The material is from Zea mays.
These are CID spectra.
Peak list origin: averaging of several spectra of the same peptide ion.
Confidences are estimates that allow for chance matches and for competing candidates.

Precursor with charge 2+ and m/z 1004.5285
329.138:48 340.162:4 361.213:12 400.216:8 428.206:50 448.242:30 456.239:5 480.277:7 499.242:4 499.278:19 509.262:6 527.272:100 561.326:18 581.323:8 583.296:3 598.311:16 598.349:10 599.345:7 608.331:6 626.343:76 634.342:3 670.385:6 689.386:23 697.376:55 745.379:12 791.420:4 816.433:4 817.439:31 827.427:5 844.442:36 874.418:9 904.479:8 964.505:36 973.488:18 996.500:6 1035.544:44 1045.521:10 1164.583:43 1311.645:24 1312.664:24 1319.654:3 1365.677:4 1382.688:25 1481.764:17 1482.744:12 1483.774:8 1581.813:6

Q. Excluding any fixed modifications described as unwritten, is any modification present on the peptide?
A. None to report.

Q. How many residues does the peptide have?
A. 18 amino acid residues.

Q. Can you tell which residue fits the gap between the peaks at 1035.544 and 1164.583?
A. Taking the difference yields 129.039, in agreement with glutamate (E), residue mass 129.043.

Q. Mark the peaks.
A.
- 361.213: y3 +SVR
- 448.242: y4 +S
- 561.326: y5 +L
- 689.386: y6 +Q
- 817.439: y7 +Q
- 964.505: y8 +F
- 1035.544: y9 +A
- 1164.583: y10 +E
- 1311.645: y11 +F
- 1382.688: y12 +A
- 1481.764: y13 +V
- 904.479: y16++ +QVV
- 329.138: b3 +AEQ
- 428.206: b4 +V
- 527.272: b5 +V
- 626.343: b6 +V
- 697.376: b7 +A
- 844.442: b8 +F
- 973.488: b9 +E
- 1319.654: b12 +AFQ
- 1365.677: y12-NH3
- 509.262: b5-H2O
- 608.331: b6-H2O
- 827.427: b8-NH3
- 400.216: a4
- 499.278: a5
- 598.349: a6
- 456.239: EQVV internal
- 599.345: a6 13C
- 1312.664: y11 13C
- 1482.744: y13 13C

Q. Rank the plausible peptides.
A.
  AEQVVVAFEAFQQLSSVR: high, 99%

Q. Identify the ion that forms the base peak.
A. For m/z 527.272, the assignment is b5: the first 5 residues (AEQVV), charge 1+.

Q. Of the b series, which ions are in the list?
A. b3, b4, b5, b6, b7, b8, b9 and b12.

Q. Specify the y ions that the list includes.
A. y3, y4, y5, y6, y7, y8, y9, y10, y11, y12, y13 and y16.

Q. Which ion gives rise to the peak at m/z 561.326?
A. m/z 561.326 corresponds to y5, i.e. the last 5 residues (LSSVR), charge 1+.